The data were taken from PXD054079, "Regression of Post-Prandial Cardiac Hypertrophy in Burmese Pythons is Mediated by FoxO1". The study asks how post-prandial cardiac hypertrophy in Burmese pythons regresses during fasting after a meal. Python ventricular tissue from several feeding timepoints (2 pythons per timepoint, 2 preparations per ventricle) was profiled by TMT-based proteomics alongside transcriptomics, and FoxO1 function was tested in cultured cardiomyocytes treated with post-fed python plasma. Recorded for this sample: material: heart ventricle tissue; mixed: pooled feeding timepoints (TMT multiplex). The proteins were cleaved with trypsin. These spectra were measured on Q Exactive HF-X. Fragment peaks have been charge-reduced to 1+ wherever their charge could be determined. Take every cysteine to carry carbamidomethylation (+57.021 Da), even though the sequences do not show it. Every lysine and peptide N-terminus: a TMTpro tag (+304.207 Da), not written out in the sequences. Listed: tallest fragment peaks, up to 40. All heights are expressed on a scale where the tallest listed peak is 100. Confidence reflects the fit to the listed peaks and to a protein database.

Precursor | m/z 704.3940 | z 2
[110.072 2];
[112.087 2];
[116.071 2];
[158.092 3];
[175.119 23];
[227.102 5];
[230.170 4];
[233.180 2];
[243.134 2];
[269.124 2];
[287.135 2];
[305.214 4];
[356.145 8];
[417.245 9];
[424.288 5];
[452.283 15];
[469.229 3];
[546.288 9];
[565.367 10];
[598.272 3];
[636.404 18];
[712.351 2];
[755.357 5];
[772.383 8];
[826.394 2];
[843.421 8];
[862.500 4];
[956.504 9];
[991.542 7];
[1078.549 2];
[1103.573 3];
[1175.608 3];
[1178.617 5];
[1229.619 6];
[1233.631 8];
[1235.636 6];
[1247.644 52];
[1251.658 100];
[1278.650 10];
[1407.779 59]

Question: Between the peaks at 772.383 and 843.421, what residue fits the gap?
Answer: For a gap of 71.038, the match is alanine (A), with residue mass 71.037.

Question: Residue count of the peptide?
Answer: The peptide has 9 residues.

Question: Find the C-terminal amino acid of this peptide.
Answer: That is arginine (R).

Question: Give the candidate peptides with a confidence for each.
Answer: FIAPEELER
Probability: 99%
Alternative assignments: none found

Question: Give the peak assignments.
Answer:
* 175.12 = y1
* 417.25 = y3
* 546.29 = y4
* 772.38 = y6
* 843.42 = y7
* 956.50 = y8
* 452.28 = b1
* 565.37 = b2
* 636.40 = b3
* 862.50 = b5
* 991.54 = b6
* 158.09 = y1-NH3
* 287.14 = y2-NH3
* 755.36 = y6-NH3
* 826.39 = y7-NH3
* 424.29 = a1
* 1407.78 = prec
* 356.15 = internal PEE
* 469.23 = internal PEEL
* 598.27 = internal PEELE
* 112.09 = immonium R-NH3
* 305.21 = cleaved tag